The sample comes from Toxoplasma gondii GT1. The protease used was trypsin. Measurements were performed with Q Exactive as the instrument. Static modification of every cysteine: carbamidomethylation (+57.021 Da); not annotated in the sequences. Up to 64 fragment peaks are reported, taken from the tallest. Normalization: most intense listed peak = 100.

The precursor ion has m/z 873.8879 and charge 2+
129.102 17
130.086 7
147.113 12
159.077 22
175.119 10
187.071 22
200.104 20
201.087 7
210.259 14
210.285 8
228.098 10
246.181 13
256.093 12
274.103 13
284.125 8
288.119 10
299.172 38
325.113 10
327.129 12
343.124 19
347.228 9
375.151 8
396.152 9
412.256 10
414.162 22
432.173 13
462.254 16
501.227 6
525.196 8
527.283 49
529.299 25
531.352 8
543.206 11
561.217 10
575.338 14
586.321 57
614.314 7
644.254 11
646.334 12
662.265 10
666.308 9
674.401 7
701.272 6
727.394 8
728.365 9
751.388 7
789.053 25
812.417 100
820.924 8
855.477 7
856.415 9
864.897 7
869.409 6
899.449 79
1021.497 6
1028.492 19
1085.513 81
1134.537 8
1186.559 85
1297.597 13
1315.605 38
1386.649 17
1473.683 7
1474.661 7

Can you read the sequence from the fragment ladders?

Precursor (2+) at m/z 873.8879: neutral mass 1745.761 Da.

We read the y series from the C-terminus, starting from water plus a proton (19.018):
y1 147.113: +128.095 = K
y2 246.181: +99.068 = V
y ion 529.299: +283.118 = maybe P + W; order not shown
y ion 586.321: +57.022 = G
y ion 812.417: +226.096 = maybe E + P; order not shown
y ion 899.449: +87.032 = S
y ion 1028.492: +129.043 = E
y ion 1085.513: +57.021 = G
y ion 1186.559: +101.046 = T
y ion 1315.605: +129.046 = E
y ion 1386.649: +71.044 = A
y ion 1473.683: +87.034 = S
Gap between the last y ion and the whole peptide (MH+): 273.09 = residues not identified by this step

With a proton (1.007) as the starting point, the b ladder from the N-terminus reads:
b ion 187.071: +186.064 = maybe W, or A + D, or E + G; order not shown
b ion 274.103: +87.032 = S
b ion 432.173: +158.070 = maybe A + S, or G + T; order not shown
b ion 561.217: +129.044 = E
b ion 662.265: +101.048 = T

Putting the steps together: (186.064 Da)SSAETGES(226.096 Da)G(283.118 Da)VK. This is not a full sequence.

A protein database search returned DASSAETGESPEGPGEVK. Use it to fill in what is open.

Gap 186.064 -> DA (186.064)
Gap 226.096 -> PE (226.095)
Gap 283.118 -> PGE (283.117)
Calculated mass 1745.759 Da; observed 1745.761 Da.

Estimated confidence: almost certain, 99%
Fragment matches:
mz,ion
147.113,y1 +K
246.181,y2 +V
529.299,y5 +PGE
586.321,y6 +G
812.417,y8 +PE
899.449,y9 +S
1028.492,y10 +E
1085.513,y11 +G
1186.559,y12 +T
1315.605,y13 +E
1386.649,y14 +A
1473.683,y15 +S
187.071,b2 +DA
274.103,b3 +S
432.173,b5 +SA
561.217,b6 +E
662.265,b7 +T
129.102,y1-H2O
130.086,y1-NH3
1297.597,y13-H2O
256.093,b3-H2O
343.124,b4-H2O
414.162,b5-H2O
543.206,b6-H2O
644.254,b7-H2O
701.272,b8-H2O
159.077,a2
201.087,AE internal
284.125,PEG internal
288.119,SAE internal
375.151,SSAE internal